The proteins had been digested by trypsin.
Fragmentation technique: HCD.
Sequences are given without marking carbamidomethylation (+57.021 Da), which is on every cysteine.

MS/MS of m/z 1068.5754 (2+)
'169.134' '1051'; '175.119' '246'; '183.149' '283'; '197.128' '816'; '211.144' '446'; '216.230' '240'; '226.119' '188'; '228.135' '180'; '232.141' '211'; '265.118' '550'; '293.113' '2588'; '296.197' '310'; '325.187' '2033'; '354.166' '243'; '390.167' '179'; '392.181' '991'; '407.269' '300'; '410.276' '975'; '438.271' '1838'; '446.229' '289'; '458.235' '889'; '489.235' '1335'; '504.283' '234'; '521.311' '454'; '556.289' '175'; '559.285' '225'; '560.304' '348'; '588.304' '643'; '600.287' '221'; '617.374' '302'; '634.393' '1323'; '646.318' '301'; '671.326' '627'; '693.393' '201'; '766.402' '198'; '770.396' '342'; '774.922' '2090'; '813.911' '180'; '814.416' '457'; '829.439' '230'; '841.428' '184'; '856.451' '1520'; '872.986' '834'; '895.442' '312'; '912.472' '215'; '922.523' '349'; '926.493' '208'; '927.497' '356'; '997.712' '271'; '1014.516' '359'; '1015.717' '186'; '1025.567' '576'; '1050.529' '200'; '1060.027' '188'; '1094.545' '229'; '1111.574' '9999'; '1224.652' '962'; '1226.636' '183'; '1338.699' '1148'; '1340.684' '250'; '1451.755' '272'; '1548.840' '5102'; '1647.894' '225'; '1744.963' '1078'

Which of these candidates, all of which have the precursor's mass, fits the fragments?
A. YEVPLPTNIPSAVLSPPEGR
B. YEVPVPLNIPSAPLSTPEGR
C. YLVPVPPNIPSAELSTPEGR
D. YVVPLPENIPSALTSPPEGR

B (YEVPVPLNIPSAPLSTPEGR). The counts of b and y ions that match are 10 for A, 24 for B, 5 for C and 12 for D.

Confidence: confident
Fragment assignments: 169.134: int VP-CO | 175.119: y1+ | 183.149: int PL-CO | 197.128: int VP | 211.144: int PL | 228.135: int LN | 232.141: y2+ | 265.118: a2+ | 293.113: b2+ | 296.197: int VPV | 325.187: int PLN | 392.181: b3+ | 438.271: int PLNI | 458.235: y4+ | 489.235: b4+ | 521.311: int PVPLN | 556.289: y11++ | 559.285: y5+ | 560.304: a5+ | 588.304: b5+ | 634.393: int PVPLNI | 646.318: y6+ | 766.402: y15-NH3++ | 774.922: y15++ | 856.451: y8+ | 872.986: y17++ | 912.472: b8+ | 922.523: y18++ | 927.497: y9+ | 1014.516: y10+ | 1025.567: b9+ | 1094.545: y11-NH3+ | 1111.574: y11+ | 1224.652: y12+ | 1338.699: y13+ | 1548.840: y15+ | 1647.894: y16+ | 1744.963: y17+